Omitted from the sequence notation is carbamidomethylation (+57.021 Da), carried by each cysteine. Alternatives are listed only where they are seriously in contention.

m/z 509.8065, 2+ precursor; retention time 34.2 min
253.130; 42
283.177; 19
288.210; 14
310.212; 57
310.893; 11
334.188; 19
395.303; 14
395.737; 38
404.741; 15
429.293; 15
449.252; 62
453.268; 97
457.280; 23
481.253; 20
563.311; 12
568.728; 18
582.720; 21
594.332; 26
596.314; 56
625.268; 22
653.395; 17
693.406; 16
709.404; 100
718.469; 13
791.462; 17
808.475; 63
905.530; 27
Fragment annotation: y6 709.404, y8^2+ 453.268, y7 808.475, y4 449.252, b3 310.212, y5 596.314, y2 253.130, y8 905.530, internal PVIF 457.280, internal FPVH 481.253, y3-H2O 334.188, y7^2+ 404.741
Proposed peptide: LPVIFPVHP
Confidence: very high, 99%
Modified residues: none
Chemical formula: C52H79N11O10
Mass error: -2.6 ppm
Share of listed intensity explained: 68%
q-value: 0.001
Source protein: UDP-N-acetylglucosamine 2-epimerase (MXAN_1101, Q1DDB2)
Residues: 231-239
Taxon: Myxococcus xanthus
Order not shown by the fragments: P6-V7, H8-P9

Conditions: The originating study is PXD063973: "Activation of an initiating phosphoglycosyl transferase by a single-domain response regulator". Species sampled: Myxococcus xanthus DK 1622. Sample details: strain: DK1622 background; material: cells. Proteins were digested with trypsin. The peptide ions were fragmented by HCD; the mass spectrometer was Orbitrap Exploris 480.